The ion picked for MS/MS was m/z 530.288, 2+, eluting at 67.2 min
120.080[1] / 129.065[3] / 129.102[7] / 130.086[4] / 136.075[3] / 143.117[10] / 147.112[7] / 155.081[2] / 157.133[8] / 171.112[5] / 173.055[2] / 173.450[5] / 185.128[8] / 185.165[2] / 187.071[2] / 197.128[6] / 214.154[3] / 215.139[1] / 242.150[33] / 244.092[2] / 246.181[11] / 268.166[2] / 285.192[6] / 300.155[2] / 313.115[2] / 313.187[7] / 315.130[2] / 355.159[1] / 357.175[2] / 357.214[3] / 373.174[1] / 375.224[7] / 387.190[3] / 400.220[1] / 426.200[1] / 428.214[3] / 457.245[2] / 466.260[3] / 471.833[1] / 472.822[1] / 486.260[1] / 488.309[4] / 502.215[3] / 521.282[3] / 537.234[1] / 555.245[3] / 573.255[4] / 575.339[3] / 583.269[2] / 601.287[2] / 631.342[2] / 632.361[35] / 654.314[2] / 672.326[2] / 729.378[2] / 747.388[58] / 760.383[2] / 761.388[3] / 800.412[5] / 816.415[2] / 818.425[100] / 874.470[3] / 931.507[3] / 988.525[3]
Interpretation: AGIADGSIEVK
Chance of being right: 0.99
Mods: none; Molecular formula: C45H78N12O17; Theoretical neutral mass: 1058.5608 Da; Neutral mass: 1058.561 Da; Residues the ladder does not order: none
Ion assignments: 129.065 = b2; 129.102 = y1-H2O; 130.086 = y1-NH3; 143.117 = int(GI-CO); 147.112 = y1; 157.133 = int(IA-CO); 171.112 = int(GI); 173.055 = int(DG); 185.128 = int(IA); 187.071 = int(AD); 214.154 = a3; 242.150 = b3; 244.092 = int(ADG); 246.181 = y2; 285.192 = a4; 300.155 = int(IAD); 313.187 = b4; 357.175 = int(GIAD); 357.214 = y3-H2O; 373.174 = int(DGSI); 375.224 = y3; 387.190 = int(GSIE); 400.220 = a5; 428.214 = b5; 466.260 = y9(2+); 486.260 = y10-NH3(2+); 488.309 = y4; 521.282 = prec-H2O(2+); 575.339 = y5; 632.361 = y6; 729.378 = y7-H2O; 747.388 = y7; 800.412 = y8-H2O; 818.425 = y8; 931.507 = y9; 988.525 = y10

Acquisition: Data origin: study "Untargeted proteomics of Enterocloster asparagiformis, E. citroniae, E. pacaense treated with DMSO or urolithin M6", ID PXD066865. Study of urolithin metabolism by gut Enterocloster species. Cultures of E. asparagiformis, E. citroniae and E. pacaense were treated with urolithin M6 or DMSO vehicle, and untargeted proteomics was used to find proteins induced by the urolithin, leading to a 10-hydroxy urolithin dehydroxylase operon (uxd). Recorded for this sample: material: cell lysate; treatment: vehicle (DMSO); time: 4 h. Peptides were generated by digestion with trypsin. Tandem mass spectra were obtained on Orbitrap Fusion.